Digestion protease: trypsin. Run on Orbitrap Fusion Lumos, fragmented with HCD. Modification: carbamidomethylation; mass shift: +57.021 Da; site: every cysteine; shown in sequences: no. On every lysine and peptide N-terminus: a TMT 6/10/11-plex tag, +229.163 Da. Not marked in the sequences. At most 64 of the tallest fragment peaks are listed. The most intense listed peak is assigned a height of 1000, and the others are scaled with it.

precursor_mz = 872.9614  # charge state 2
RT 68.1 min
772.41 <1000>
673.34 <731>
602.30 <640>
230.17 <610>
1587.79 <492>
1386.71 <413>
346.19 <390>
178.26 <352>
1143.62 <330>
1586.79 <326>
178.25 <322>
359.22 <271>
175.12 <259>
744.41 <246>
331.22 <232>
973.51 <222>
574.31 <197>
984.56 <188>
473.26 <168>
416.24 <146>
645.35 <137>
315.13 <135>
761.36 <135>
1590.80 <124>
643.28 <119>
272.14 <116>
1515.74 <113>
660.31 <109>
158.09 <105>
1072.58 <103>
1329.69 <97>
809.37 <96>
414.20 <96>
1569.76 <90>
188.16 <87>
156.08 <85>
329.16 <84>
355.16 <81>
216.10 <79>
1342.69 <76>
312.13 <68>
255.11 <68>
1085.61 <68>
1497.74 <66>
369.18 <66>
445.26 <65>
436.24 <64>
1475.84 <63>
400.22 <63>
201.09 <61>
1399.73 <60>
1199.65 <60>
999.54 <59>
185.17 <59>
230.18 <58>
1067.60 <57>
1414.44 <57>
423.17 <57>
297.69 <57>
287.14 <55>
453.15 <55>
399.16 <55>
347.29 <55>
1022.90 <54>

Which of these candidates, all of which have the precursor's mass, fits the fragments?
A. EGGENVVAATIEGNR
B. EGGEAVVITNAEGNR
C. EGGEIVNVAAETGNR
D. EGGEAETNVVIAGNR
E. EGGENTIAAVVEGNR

(B)
The b and y ions that match come to 10 for A, 19 for B, 10 for C, 12 for D and 11 for E.

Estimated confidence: near certain, 99%
Identified fragments:
175.12 → y1
346.19 → y3
660.31 → y6
761.36 → y7
973.51 → y9
1072.58 → y10
1143.62 → y11
1329.69 → y13
1386.71 → y14
359.22 → b1
416.24 → b2
473.26 → b3
602.30 → b4
673.34 → b5
772.41 → b6
984.56 → b8
1085.61 → b9
1199.65 → b10
1399.73 → b12
158.09 → y1-NH3
272.14 → y2-NH3
329.16 → y3-NH3
643.28 → y6-NH3
1067.60 → b9-H2O
331.22 → a1
445.26 → a3
574.31 → a4
645.35 → a5
744.41 → a6
201.09 → internal EA
216.10 → internal TN
287.14 → internal TNA
315.13 → internal NAE
400.22 → internal ITNA
230.17 → tag ion